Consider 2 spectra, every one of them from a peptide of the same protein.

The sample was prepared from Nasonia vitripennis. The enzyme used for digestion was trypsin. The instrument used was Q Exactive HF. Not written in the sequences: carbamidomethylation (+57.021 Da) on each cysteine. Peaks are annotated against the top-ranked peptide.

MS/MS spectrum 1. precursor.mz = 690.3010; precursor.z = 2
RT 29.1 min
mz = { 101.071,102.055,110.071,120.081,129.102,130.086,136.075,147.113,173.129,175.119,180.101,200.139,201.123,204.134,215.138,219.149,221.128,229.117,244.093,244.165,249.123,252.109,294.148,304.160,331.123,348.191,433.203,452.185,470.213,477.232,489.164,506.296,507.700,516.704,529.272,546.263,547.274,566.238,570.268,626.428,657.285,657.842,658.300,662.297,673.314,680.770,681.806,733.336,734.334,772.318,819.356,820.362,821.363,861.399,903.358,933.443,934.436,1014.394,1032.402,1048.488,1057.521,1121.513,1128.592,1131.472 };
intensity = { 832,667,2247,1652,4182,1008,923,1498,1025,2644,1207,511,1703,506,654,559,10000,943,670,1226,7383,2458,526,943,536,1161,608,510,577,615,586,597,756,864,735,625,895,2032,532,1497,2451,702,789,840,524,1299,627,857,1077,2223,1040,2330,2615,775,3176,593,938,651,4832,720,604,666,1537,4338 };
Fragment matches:
| m/z | ion |
|---|---|
| 102.055 | E immonium |
| 110.071 | H immonium |
| 120.081 | F immonium |
| 175.119 | y1 |
| 201.123 | int. VE-CO |
| 221.128 | a2 |
| 229.117 | int. VE |
| 249.123 | b2 |
| 304.160 | y2 |
| 348.191 | b3 |
| 433.203 | y3 |
| 452.185 | y7++ |
| 477.232 | b4 |
| 507.700 | y8-H2O++ |
| 516.704 | y8++ |
| 566.238 | y9++ |
| 570.268 | y4 |
| 772.318 | y6 |
| 903.358 | y7 |
| 1014.394 | y8-H2O |
| 1032.402 | y8 |
| 1131.472 | y9 |
Peptide matches: {"TFVEMDSHEER": "near certain, 99%"}

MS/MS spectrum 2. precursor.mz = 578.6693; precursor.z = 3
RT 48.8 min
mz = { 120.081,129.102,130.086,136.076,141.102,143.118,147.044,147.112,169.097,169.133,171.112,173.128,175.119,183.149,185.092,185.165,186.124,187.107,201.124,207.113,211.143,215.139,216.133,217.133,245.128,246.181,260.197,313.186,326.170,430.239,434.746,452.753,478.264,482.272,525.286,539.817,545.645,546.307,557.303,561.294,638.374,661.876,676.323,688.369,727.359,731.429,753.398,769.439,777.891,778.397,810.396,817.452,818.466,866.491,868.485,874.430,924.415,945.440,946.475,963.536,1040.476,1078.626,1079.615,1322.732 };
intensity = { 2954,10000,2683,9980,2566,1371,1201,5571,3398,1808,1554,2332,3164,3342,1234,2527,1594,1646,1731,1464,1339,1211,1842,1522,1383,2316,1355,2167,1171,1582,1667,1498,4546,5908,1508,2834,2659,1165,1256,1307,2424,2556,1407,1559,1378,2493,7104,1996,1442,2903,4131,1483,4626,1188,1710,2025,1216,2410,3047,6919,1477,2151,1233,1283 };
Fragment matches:
| m/z | ion |
|---|---|
| 120.081 | F immonium |
| 129.102 | y1-H2O |
| 130.086 | y1-NH3 |
| 147.112 | y1 |
| 169.133 | a2 |
| 260.197 | y2 |
| 313.186 | int. PSK |
| 434.746 | y8++ |
| 539.817 | y10++ |
| 545.645 | y15+++ |
| 557.303 | int. PSKPF |
| 661.876 | y12++ |
| 688.369 | b13++ |
| 731.429 | y7 |
| 769.439 | y14++ |
| 868.485 | y8 |
| 1078.626 | y10 |
| 1322.732 | y12 |
Peptide matches: {"VPSKPFPLHTDVGVLK": "near certain, 99%"}

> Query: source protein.
Coatomer subunit delta (A0A7M7G9J5).

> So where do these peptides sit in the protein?
TFVEMDSHEER (132-142), VPSKPFPLHTDVGVLK (353-368).

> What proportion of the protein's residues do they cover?
Of the 517 residues in the protein, the peptides cover 27, or 5%.